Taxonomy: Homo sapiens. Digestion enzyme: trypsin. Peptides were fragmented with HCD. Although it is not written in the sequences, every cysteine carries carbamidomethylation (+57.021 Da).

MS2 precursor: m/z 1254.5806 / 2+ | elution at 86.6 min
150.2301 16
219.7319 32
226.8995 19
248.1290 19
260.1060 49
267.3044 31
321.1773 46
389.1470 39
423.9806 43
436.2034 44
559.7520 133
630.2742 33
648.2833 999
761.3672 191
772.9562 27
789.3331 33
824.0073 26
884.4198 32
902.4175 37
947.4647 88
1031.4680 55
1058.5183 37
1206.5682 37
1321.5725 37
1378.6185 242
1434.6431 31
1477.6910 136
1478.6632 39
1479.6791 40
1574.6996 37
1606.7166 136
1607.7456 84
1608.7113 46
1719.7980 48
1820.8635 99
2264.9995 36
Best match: VCIDAETLEVGDCVSVIPDDSSK (very high, 99%)
Monoisotopic mass: 2507.1407 Da
Precursor error: +2.4 ppm
Share of listed intensity explained: 77%
Bonds covered: 13 of 22
Precursor neutral mass: 2507.147 Da
Peaks accounted for:
321.1773	y3+
436.2034	y4+
648.2833	y6+
761.3672	y7+
947.4647	y9+
1206.5682	y11+
1321.5725	y12+
1378.6185	y13+
1477.6910	y14+
1606.7166	y15+
1719.7980	y16+
1820.8635	y17+
260.1060	b2+
789.3331	b7+
902.4175	b8+
1031.4680	b9+
630.2742	y6-H2O+
884.4198	b8-H2O+
389.1470	int. CID